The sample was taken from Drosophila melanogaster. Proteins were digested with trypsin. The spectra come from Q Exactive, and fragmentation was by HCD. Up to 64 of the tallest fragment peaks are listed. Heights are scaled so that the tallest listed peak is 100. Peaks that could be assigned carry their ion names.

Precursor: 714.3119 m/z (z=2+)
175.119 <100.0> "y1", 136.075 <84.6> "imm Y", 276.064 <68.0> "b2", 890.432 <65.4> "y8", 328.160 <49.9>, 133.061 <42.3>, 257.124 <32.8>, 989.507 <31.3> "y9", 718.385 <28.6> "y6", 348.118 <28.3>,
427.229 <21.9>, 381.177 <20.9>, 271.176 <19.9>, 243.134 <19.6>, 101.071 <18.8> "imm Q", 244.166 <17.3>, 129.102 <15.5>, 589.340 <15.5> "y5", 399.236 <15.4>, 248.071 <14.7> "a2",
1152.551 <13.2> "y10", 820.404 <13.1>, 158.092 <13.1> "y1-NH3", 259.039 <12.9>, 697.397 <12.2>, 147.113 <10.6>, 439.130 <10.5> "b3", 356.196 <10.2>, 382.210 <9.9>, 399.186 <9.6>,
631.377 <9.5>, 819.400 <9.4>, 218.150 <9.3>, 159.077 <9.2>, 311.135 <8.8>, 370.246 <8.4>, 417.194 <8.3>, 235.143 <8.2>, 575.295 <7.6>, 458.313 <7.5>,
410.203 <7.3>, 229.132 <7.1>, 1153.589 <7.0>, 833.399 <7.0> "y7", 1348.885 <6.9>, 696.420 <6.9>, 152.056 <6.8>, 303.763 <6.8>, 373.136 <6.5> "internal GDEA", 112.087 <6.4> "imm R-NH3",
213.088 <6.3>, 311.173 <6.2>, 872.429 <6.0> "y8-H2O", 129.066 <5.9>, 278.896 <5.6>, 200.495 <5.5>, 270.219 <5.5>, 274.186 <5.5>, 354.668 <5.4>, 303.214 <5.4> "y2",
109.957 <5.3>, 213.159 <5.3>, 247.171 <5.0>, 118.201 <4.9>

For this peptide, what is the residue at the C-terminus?
It is arginine (R).

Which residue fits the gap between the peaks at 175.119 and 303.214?
Here the gap is 128.095, a match for lysine (K) with its residue mass of 128.095.

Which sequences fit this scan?
DC(+57.02)YVGDEAQSKR
Assignment confidence: firm
Runners-up: none in contention

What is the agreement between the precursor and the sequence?
The expected m/z is 714.3146, making the error -3.8 ppm.

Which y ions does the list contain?
y1, y2, y5, y6, y7, y8, y9 and y10.

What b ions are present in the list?
b2 and b3.